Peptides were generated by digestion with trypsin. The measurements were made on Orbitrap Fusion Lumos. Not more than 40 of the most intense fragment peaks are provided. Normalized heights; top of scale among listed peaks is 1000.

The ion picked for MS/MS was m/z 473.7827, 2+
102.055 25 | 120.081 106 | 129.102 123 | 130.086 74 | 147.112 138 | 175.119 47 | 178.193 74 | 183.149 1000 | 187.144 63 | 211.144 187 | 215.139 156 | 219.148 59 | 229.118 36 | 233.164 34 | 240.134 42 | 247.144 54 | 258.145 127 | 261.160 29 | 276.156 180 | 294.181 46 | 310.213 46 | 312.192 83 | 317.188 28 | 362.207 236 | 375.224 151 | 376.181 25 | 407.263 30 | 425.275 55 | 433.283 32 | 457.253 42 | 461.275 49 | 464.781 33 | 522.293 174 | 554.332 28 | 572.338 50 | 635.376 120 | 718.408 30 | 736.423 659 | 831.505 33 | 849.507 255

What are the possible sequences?
1. PITLFVEK	99%

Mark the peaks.
147.112: y1, 276.156: y2, 375.224: y3, 522.293: y4, 635.376: y5, 736.423: y6, 849.507: y7, 211.144: b2, 312.192: b3, 425.275: b4, 129.102: y1-H2O, 130.086: y1-NH3, 258.145: y2-H2O, 718.408: y6-H2O, 294.181: b3-H2O, 407.263: b4-H2O, 554.332: b5-H2O, 183.149: a2, 464.781: precursor-H2O++, 187.144: internal IT-CO, 215.139: internal IT, 219.148: internal FV-CO, 229.118: internal VE, 233.164: internal LF-CO, 247.144: internal FV, 261.160: internal LF, 362.207: internal TLF, 461.275: internal TLFV, 102.055: imm(E), 120.081: imm(F)

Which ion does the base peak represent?
m/z 183.149: a2, the first 2 residues (PI), charge 1+, minus CO.